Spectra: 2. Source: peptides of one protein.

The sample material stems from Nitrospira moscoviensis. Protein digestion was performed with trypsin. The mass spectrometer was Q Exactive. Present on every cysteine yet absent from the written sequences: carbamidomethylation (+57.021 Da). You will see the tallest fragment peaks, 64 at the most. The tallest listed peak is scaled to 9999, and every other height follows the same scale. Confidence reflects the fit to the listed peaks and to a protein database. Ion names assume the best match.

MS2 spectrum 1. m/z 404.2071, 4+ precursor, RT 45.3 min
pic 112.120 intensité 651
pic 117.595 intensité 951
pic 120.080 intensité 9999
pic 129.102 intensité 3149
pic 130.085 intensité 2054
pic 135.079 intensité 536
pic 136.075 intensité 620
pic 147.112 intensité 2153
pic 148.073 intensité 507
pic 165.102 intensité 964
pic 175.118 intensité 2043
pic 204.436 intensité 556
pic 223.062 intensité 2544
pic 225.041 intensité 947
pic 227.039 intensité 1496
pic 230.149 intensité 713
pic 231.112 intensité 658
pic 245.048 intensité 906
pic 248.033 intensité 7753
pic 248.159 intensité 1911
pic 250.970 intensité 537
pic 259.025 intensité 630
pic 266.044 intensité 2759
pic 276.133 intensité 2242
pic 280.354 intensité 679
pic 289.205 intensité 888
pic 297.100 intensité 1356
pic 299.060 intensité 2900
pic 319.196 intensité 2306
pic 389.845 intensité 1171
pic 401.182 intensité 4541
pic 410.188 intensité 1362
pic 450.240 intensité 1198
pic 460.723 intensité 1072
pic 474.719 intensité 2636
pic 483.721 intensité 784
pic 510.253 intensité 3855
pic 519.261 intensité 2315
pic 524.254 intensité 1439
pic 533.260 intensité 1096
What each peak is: y1 147.112; y2 248.159; y3 319.196; y4 450.240; b6++ 410.188; b7++ 483.721; b8++ 533.260; y1-H2O 129.102; y1-NH3 130.085; y2-H2O 230.149; b6-H2O++ 401.182; b7-H2O++ 474.719; b8-H2O++ 524.254; imm F 120.080
Putative peptide: EFRDDRFVVMATK
Posterior probability: 99%

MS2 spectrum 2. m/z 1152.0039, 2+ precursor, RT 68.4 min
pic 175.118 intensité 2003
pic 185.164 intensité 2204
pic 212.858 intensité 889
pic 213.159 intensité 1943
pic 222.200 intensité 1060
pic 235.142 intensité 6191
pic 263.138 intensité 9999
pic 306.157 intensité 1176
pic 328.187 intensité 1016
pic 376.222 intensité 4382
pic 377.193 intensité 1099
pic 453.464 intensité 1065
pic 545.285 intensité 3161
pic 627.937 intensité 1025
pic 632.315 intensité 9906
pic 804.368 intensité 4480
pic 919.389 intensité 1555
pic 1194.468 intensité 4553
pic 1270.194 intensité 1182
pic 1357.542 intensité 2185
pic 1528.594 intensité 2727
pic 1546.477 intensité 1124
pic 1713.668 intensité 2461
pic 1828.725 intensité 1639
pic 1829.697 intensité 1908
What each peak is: y1 175.118; y2 306.157; y3 377.193; y5 545.285; y6 632.315; y8 804.368; y9 919.389; y12 1194.468; y13 1357.542; y15 1528.594; y17 1713.668; y18 1828.725; b2 263.138; b3 376.222; a2 235.142; VL-CO internal 185.164; VL internal 213.159; LVD internal 328.187
Putative peptide: YVLVDGQGNYGSMDGDSPAAMR
Posterior probability: 99%

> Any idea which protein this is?
DNA gyrase subunit A (gyrA, A0A0K2G694).

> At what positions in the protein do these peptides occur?
YVLVDGQGNYGSMDGDSPAAMR (99-120), EFRDDRFVVMATK (605-617).

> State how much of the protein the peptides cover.
Covered: 35 of 824 residues = 4%.